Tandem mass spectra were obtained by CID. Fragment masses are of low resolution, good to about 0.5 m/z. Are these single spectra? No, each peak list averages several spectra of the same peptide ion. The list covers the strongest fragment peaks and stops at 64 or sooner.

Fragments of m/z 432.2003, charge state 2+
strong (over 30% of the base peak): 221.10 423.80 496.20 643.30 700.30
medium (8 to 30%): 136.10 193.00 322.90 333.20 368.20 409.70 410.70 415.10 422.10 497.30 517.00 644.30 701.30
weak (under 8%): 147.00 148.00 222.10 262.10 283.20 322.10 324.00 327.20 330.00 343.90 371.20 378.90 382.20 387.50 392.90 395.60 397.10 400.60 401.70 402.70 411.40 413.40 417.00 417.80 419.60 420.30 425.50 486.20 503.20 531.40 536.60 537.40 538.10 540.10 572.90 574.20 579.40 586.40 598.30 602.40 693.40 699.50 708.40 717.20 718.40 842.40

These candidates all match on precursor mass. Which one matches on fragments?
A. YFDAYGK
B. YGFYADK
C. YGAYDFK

B
In terms of matched b and y ions, the counts are 4 for A, 12 for B and 7 for C.

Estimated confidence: almost certain, 99%
Interpreted peaks:
- y1, 147.00
- a2, 193.00
- b2, 221.10
- y2, 262.10
- y3, 333.20
- b3, 368.20
- y4, 496.20
- y4 iso1, 497.30
- a4, 503.20
- a5, 574.20
- y5, 643.30
- y5 iso1, 644.30
- y6, 700.30
- y6 iso1, 701.30
- b6, 717.20